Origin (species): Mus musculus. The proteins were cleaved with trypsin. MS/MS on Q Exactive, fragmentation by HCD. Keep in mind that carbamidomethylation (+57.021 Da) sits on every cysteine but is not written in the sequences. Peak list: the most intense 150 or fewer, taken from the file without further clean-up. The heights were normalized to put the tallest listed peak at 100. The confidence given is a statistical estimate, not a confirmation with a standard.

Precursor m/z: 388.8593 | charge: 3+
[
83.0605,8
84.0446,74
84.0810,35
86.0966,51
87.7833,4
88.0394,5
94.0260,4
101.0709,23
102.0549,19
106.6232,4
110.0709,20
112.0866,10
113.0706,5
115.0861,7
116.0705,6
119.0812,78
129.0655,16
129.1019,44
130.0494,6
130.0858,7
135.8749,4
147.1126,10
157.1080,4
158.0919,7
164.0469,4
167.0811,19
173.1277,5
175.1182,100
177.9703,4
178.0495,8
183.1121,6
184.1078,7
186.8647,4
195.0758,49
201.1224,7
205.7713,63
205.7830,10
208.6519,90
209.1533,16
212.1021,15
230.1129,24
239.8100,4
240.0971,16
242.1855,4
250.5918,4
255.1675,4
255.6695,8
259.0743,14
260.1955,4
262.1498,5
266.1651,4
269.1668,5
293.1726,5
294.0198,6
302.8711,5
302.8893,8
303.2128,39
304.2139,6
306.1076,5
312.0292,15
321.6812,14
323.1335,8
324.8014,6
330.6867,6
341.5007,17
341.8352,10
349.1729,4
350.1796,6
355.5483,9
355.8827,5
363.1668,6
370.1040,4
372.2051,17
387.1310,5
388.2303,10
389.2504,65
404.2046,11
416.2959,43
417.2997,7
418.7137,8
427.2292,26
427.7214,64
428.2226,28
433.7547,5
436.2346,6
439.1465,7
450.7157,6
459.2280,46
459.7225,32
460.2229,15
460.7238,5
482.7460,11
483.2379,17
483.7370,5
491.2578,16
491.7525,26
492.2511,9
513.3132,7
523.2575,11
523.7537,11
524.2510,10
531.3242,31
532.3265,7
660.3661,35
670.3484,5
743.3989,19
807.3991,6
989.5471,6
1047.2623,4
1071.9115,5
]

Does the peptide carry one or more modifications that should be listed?
Yes. Modification entry: oxidation on M4.

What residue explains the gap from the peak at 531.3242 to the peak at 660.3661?
The peaks are 129.0419 apart, matching glutamate (E) with residue mass 129.0426.

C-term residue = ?
The residue is arginine (R).

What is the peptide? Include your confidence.
TQQM[Oxidation]EDLKR - high, 99%

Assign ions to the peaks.
84.0446 [immonium E-H2O], 84.0810 [immonium K-NH3], 86.0966 [immonium L/I], 88.0394 [immonium D], 101.0709 [immonium Q], 102.0549 [immonium E], 112.0866 [immonium R-NH3], 157.1080 [y1-H2O], 158.0919 [y1-NH3], 175.1182 [y1], 208.6519 [y3(2+)], 209.1533 [y3(2+) isotope], 212.1021 [b2-H2O], 230.1129 [b2], 266.1651 [y4(2+)], 303.2128 [y2], 304.2139 [y2 isotope], 321.6812 [y5-H2O(2+)], 330.6867 [y5(2+)], 372.2051 [y6-CH4SO(2+)], 404.2046 [y6(2+)], 416.2959 [y3], 417.2997 [y3 isotope], 459.2280 [y7-H2O(2+)], 459.7225 [y7-NH3(2+)], 460.2229 [y7-NH3(2+) isotope], 460.7238 [y7-NH3(2+) 2nd isotope], 513.3132 [y4-H2O], 523.2575 [y8-H2O(2+)], 523.7537 [y8-NH3(2+)], 524.2510 [y8-NH3(2+) isotope], 531.3242 [y4], 532.3265 [y4 isotope], 660.3661 [y5], 743.3989 [y6-CH4SO], 807.3991 [y6]

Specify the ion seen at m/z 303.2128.
The peak at m/z 303.2128 comes from y2, that is, the last 2 residues (KR), charge 1+.

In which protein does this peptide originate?
Myosin-6 (Myh6, Q02566), residues 1311 to 1319.